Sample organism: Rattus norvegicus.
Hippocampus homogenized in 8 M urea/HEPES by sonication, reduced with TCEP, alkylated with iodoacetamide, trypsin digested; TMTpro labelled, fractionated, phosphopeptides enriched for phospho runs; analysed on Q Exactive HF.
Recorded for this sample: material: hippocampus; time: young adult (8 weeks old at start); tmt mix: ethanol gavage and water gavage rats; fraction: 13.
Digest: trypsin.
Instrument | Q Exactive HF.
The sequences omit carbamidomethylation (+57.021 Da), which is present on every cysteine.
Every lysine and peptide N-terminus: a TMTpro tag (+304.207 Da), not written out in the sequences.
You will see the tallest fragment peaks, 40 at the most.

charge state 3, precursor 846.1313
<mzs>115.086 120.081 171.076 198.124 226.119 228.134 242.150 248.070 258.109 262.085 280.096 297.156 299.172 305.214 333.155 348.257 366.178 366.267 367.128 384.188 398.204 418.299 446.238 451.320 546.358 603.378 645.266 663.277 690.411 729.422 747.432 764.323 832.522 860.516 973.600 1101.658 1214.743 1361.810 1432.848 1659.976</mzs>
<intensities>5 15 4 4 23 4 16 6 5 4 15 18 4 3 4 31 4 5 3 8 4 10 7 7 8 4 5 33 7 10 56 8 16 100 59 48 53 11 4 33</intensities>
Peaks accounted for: 120.081 = imm(F) | 198.124 = internal-PQ-28 | 226.119 = internal-PQ | 228.134 = internal-NL | 242.150 = internal-LQ | 248.070 = internal-SC | 262.085 = y2-18 | 280.096 = y2 | 297.156 = internal-PQA | 299.172 = internal-ANL | 305.214 = cleaved tag | 333.155 = internal-FAN | 367.128 = y3 | 384.188 = internal-PQAS | 398.204 = internal-TPQA | 418.299 = b1 | 446.238 = internal-LFAN | 546.358 = b2 | 603.378 = b3 | 645.266 = y6-18 | 663.277 = y6 | 690.411 = b4 | 729.422 = b5-18 | 747.432 = b5 | 764.323 = y7 | 832.522 = a6 | 860.516 = b6 | 973.600 = b7 | 1101.658 = b8 | 1214.743 = b9 | 1361.810 = b10 | 1432.848 = b11 | 1659.976 = b13
Rank 1: IQGSGILQLFANLLTPQASCT
Probability correct: 99%
Theoretical neutral mass: 2535.3691 Da; Precursor mass error: +1.2 ppm; Bonds covered: 16 of 20; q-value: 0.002; Measured neutral mass: 2535.372 Da; Order not fixed by the main ion series: N12-L13, P16-A18, C20-T21